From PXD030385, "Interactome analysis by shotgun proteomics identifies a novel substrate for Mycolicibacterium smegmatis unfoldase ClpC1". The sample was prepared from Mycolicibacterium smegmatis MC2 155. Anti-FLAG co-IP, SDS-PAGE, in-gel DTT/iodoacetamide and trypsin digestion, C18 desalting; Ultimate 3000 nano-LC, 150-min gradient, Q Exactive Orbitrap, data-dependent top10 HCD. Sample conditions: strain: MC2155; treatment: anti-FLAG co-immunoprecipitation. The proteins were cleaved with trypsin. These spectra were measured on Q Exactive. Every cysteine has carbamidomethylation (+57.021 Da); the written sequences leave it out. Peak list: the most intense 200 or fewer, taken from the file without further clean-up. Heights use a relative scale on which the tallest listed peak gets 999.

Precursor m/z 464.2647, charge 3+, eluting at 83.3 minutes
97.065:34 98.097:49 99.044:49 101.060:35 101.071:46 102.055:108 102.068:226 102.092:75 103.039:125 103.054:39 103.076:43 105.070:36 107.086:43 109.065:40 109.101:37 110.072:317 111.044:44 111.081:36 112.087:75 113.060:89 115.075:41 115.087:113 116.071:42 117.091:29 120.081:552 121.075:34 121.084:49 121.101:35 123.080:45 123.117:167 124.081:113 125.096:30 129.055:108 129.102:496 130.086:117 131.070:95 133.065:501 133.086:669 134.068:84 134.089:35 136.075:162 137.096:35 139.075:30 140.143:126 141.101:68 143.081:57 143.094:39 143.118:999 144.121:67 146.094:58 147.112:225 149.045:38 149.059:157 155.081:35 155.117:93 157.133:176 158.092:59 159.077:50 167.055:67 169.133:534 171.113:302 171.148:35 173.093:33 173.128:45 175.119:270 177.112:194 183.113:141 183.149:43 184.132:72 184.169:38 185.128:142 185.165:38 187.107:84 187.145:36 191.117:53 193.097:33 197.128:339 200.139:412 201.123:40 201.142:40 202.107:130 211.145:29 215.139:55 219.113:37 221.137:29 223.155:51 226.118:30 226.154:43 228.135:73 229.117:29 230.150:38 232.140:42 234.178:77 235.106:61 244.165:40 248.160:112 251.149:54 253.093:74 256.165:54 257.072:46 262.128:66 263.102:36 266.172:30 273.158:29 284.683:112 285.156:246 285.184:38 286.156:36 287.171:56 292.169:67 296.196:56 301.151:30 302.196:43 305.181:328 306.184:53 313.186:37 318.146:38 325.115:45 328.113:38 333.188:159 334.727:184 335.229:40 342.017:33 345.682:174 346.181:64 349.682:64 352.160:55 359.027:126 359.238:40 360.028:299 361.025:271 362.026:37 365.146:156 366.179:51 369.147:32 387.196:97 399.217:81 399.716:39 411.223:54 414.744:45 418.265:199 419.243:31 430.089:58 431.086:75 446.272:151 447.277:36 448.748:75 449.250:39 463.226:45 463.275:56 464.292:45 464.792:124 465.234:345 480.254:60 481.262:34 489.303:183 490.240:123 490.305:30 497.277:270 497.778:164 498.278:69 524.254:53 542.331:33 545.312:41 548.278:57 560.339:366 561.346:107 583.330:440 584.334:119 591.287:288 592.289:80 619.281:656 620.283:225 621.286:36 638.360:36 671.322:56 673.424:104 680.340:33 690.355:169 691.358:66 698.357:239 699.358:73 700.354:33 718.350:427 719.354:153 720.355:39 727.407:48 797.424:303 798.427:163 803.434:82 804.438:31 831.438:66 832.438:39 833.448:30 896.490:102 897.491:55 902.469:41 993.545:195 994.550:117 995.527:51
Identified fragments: 175.119 y1 +R | 232.140 y2 +G | 333.188 y3 +T | 446.272 y4 +I | 583.330 y5 +H | 292.169 y5++ | 698.357 y6 +D | 349.682 y6++ | 797.424 y7 +V | 399.217 y7++ | 896.490 y8 +V | 448.748 y8++ | 993.545 y9 +P | 497.277 y9++ | 171.113 b2 +GI | 285.156 b3 +N | 158.092 y1-NH3 | 680.340 y6-H2O | 143.118 a2 | 296.196 internal PVV | 352.160 internal VDH | 366.179 internal DHI | 411.223 internal PVVD | 548.278 internal PVVDH | 110.072 H immonium | 112.087 R-NH3 immonium | 144.121 a2 13C | 286.156 b3 13C | 399.716 y7++ 13C | 447.277 y4 13C | 449.250 y8++ 13C | 497.778 y9++ 13C | 498.278 y9++ 13C2 | 584.334 y5 13C | 699.358 y6 13C | 798.427 y7 13C | 897.491 y8 13C | 994.550 y9 13C
Candidate: GINIPVVDHITGR, 99%
Molecular formula: C61H103N19O18
Precursor error: -0.4 ppm
Share of listed intensity explained: 26%
Bond coverage: 11 of 12
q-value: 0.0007
Protein: Carbamoyl phosphate synthase small chain (carA, I7G8A7)
Position in protein: 288-300
Protein's organism: Mycolicibacterium smegmatis
Residues whose order the peaks leave open: G1-I2